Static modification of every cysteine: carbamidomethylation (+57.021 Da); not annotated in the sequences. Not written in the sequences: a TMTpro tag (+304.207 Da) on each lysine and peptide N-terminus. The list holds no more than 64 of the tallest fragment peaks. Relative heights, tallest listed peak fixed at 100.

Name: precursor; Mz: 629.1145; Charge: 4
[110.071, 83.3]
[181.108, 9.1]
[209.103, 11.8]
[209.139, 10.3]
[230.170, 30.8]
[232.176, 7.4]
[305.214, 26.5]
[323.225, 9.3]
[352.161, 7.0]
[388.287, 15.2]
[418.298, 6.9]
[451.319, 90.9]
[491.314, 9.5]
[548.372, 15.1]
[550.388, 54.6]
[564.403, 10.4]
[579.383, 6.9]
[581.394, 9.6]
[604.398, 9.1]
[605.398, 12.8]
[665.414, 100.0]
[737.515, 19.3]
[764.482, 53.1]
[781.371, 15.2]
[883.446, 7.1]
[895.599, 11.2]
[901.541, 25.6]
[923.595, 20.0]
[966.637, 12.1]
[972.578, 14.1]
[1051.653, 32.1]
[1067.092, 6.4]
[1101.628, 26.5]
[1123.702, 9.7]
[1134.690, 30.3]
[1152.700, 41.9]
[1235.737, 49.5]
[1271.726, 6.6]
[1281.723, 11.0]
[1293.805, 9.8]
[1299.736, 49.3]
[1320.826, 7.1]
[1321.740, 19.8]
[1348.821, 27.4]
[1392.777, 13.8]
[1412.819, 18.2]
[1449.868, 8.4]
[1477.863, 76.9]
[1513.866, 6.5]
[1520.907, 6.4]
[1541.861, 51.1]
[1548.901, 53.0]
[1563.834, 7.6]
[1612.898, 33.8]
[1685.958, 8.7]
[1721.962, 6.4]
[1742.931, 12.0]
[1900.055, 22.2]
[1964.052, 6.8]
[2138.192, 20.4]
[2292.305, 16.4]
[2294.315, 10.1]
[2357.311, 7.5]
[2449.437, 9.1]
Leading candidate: KWQTM[Oxidation]IEAHVDVK (very strong)
Modified residues: oxidation on M5 | Cleavages seen: 12 of 12 | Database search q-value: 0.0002 | Measured neutral mass: 2512.429 Da
Peak assignments: {"y3+": 665.41, "y1+": 451.32, "imm. H": 110.07, "b7-CH4SO+": 1477.86, "y2+": 550.39, "y4+": 764.48, "b8-CH4SO+": 1548.90, "b7+": 1541.86, "b5-CH4SO+": 1235.74, "b5+": 1299.74, "b4+": 1152.70, "b8+": 1612.90, "b3+": 1051.65, "b4-H2O+": 1134.69, "b6-CH4SO+": 1348.82, "whole tag": 305.21, "y7+": 1101.63, "y5+": 901.54, "b11-CH4SO+": 1900.06, "b2+": 923.60, "b1+": 737.52, "b6+": 1412.82, "y6+": 972.58, "internal AH": 209.10, "a2+": 895.60, "b5-H2O+": 1281.72, "internal AH-CO": 181.11, "b9-CH4SO+": 1685.96, "internal HVD": 352.16, "b11+": 1964.05, "a7+": 1513.87}

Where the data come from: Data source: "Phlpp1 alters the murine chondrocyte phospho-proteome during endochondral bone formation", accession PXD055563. The sample was sourced from Mus musculus. Cleaved with trypsin. Mass spectrometer: Orbitrap Fusion Lumos.